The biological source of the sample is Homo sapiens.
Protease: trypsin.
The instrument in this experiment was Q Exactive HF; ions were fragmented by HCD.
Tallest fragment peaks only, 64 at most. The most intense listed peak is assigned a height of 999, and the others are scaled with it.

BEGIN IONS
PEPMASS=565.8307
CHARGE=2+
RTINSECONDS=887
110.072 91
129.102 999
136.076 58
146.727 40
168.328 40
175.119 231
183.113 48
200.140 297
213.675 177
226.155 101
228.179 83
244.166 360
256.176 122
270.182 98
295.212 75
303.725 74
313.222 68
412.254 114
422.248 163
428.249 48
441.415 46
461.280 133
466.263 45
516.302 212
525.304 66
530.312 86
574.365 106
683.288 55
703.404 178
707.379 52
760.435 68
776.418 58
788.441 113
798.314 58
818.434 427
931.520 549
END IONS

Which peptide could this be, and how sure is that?
AKLDELSAKR (confidence 0.99)

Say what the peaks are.
175.119	y1 +R
461.280	y4 +SAK
574.365	y5 +L
703.404	y6 +E
818.434	y7 +D
931.520	y8 +L
466.263	y8 2+
530.312	y9 2+ +K
200.140	b2 +AK
313.222	b3 +L
428.249	b4 +D
183.113	b2-NH3
295.212	b3-H2O

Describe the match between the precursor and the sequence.
Theoretical m/z = 565.8300, thus error = +1.2 ppm.